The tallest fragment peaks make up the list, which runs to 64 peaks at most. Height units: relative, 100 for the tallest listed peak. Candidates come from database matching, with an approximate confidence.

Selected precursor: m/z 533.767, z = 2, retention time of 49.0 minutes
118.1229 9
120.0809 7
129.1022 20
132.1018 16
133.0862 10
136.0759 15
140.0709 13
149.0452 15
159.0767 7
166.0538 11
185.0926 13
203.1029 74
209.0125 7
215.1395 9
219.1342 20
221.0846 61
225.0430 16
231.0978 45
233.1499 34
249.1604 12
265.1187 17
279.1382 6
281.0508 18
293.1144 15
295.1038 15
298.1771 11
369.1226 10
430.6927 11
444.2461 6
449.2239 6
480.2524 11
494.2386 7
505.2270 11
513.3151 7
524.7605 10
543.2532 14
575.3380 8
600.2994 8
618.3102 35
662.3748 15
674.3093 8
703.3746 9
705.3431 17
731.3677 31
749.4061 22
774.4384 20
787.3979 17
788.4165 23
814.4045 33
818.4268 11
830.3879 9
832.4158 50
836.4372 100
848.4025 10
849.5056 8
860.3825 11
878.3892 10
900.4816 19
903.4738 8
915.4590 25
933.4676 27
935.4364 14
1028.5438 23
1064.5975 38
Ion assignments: y1 +L = 132.1018, y2 +S = 219.1342, y5 +DKL = 575.3380, y6 +S = 662.3748, y7 +S = 749.4061, y8 +S = 836.4372, b2 +TE = 231.0978, b8 = 848.4025, b9 +S = 935.4364, y8-H2O = 818.4268, b8-H2O = 830.3879, a2 = 203.1029, precursor-H2O 2+ = 524.7605, int. SDKL = 444.2461
Call: TESSSDKLSL (99%)
Molecular formula: C43H75N11O20; Monoisotopic mass: 1065.5190 Da; Explained intensity: 30%; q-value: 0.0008; Protein: General transcription factor IIF subunit 2 (GTF2F2, P13984); Residues: 97-106; Taxon: Homo sapiens; Precursor neutral mass: 1065.519 Da

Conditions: The sample derives from Homo sapiens. Recorded for this sample: material: primary tumor tissue (colon); clinical group: colorectal adenocarcinoma; extract: HLA class I peptides (W6/32 immunoprecipitation). No protease was added before measurement. The spectra were recorded on Orbitrap Ascend.